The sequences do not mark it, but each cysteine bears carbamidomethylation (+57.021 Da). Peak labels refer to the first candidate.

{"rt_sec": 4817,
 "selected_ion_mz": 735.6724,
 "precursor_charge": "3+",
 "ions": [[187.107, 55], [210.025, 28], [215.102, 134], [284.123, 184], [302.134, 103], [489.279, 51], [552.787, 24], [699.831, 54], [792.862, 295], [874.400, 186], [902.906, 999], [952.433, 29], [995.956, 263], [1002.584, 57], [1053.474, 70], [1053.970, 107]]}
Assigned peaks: 187.11 -> a_2, 215.10 -> b_2, 284.12 -> b_3-H2O, 302.13 -> b_3, 699.83 -> y_13 2+, 792.86 -> y_15 2+, 874.40 -> y_16 2+, 902.91 -> y_17 2+, 952.43 -> y_18 2+, 995.96 -> y_19 2+, 1053.47 -> y_20 2+, 1053.97 -> y_20 2+ isotope
Candidates, best first:
1. VDSVGYGETRPVADN[-17.0265]ATEEGR [30%]

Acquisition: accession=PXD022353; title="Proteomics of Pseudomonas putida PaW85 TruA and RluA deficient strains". Derived from Pseudomonas putida KT2440. Conditions of this sample: strain: PaW85 (KT2440 isogenic); material: whole cells; genotype: wild type; medium: M9 glucose + casamino acids; time: mid-log phase. The digesting enzyme was trypsin. The instrument used was LTQ Orbitrap XL.